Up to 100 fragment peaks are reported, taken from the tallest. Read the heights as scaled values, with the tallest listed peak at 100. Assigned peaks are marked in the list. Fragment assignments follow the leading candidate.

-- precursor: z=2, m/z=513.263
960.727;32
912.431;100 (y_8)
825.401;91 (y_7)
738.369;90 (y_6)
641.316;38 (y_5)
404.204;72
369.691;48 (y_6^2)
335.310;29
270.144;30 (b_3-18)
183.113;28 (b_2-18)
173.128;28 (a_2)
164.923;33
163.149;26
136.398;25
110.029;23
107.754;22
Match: ISSPTETER[Label:13C(6)]
ID confidence: high, 99%
Also possible: -
Modifications: a heavy SILAC label on R9
Elemental formula: C35[13C]6H70N12O18
Cleavages seen: 4 of 8
Organism: Homo sapiens
Neutral mass: 1024.511 Da
Residues the ladder does not order: T5-R9

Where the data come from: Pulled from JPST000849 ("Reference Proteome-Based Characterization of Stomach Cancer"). Biological source: Homo sapiens. The proteins were cleaved with trypsin. Instrument: Q Exactive, HCD.